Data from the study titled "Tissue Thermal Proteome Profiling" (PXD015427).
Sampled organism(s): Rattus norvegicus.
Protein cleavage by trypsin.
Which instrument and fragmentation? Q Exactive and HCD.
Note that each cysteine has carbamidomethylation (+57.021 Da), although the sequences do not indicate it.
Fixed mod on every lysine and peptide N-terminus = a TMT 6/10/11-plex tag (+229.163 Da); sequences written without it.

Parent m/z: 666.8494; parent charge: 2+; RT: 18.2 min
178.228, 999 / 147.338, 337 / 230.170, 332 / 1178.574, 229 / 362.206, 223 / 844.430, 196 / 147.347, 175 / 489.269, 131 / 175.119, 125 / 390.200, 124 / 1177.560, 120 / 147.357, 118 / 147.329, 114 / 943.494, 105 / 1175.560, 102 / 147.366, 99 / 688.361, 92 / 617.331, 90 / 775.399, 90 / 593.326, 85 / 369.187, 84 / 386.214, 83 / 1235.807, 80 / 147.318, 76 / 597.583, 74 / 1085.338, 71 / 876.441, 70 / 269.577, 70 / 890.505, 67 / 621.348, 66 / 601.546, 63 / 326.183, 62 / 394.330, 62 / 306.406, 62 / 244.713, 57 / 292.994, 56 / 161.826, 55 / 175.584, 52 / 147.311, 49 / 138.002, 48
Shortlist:
  CVQASTAPGGR (99%)
Elemental formula: C51[13C]4H94N17[15N]O18S | Bond coverage: 8 of 10
Ions assigned:
175.119	y1
230.170	whole tag
362.206	a1
369.187	y4-NH3
386.214	y4
390.200	b1
489.269	b2
617.331	b3
688.361	b4
775.399	b5
844.430	y9
876.441	b6
943.494	y10